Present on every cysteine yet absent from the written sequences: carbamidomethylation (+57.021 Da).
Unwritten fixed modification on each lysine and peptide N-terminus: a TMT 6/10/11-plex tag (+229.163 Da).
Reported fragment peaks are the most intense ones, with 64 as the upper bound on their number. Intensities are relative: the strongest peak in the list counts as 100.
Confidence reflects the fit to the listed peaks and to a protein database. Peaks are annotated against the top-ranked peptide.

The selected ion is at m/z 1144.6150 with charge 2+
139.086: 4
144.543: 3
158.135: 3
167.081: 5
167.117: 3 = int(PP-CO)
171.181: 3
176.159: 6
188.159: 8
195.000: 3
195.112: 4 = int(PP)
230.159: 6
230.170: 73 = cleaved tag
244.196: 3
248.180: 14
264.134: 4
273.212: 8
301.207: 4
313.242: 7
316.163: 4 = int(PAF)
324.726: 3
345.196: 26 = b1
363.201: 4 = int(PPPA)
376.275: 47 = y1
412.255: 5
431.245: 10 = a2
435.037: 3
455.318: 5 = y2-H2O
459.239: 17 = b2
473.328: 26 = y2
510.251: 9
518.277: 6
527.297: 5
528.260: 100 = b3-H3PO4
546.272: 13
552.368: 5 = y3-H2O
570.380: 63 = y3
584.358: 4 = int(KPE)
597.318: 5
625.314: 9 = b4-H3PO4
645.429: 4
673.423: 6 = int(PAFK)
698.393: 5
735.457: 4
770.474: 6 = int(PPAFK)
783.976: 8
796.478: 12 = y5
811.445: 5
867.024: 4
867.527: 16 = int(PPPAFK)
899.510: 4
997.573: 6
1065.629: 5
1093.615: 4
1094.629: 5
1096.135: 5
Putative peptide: DNS(ph)PPPAFKPEPPK
Assignment confidence: 99%
Modifications: phosphorylation on S3
Chemical formula: C94[13C]12H166N20[15N]3O30P
Theoretical neutral mass: 2287.2222 Da
Bonds covered: 6 of 13
Species: Homo sapiens
Residues whose order the peaks leave open: S3-K9, P10-E11

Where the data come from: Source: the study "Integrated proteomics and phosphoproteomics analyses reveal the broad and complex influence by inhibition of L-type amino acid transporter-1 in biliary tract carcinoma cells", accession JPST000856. Species: Homo sapiens. Sample details: strain: KKU-213; material: biliary tract cancer cells; extract: IMAC phosphopeptide enrichment. The sample was digested using trypsin. Which instrument? Q Exactive.